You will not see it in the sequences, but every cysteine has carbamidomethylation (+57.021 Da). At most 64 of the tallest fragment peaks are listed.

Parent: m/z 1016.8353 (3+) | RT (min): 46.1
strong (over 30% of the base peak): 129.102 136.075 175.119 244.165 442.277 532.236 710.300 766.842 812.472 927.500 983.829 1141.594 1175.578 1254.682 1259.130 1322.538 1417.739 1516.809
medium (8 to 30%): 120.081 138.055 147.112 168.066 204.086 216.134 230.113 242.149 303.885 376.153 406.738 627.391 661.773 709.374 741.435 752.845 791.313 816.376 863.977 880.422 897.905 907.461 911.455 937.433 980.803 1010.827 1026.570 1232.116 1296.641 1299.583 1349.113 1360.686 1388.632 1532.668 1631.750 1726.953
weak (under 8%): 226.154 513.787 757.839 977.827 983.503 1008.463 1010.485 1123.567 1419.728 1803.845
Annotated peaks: y_1 +R = 175.119 | y_4 +PLG = 442.277 | y_6 +GK = 627.391 | y_7 +N = 741.435 | y_8 +A = 812.472 | y_8(2+) = 406.738 | y_9 +D = 927.500 | y_10 +V = 1026.570 | y_10(2+) = 513.787 | y_11 +D = 1141.594 | y_12 +L = 1254.682 | y_13 +Y = 1417.739 | y_13(2+) = 709.374 | y_14 +V = 1516.809 | y_16 +PL = 1726.953 | y_16(2+) = 863.977 | y_22(2+) = 1123.567 | y_25(2+) +PSS = 1259.130 | b_2 +SK = 216.134 | b_6 = 532.236 | b_15 = 1322.538 | b_15(2+) = 661.773 | b_16(2+) +P = 710.300 | b_17 +L = 1532.668 | b_17(2+) = 766.842 | b_18 +V = 1631.750 | b_18(2+) = 816.376 | b_19(2+) +Y = 897.905 | b_17-H2O(2+) = 757.839 | p-H2O(3+) = 1010.827 | int(KP) = 226.154 | imm(Y) = 136.075
Best candidate: SKGSGDPSSSSSSGNPLVYLDVDANGKPLGR
Confidence in the match: near certain
Elemental formula: C127H206N38O49
Calculated monoisotopic mass: 3047.4796 Da
Share of listed intensity explained: 56%
Protein: Peptidyl-prolyl cis-trans isomerase F, mitochondrial (PPIF, P30405)
Precursor neutral mass: 3047.484 Da
Cleavage: one end was not made by the enzyme
Order not fixed by the main ion series: S1-K2, G3-D6, P7-S9, S10-N15, G26-K27, P28-G30

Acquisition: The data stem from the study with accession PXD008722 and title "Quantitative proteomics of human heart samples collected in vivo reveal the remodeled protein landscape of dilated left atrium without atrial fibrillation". Sample species: Homo sapiens. Sample conditions: material: right atrium biopsy; clinical group: mitral valve regurgitation; fraction: 8. Enzymatic digestion was performed using trypsin. Run on Q Exactive, fragmented with HCD.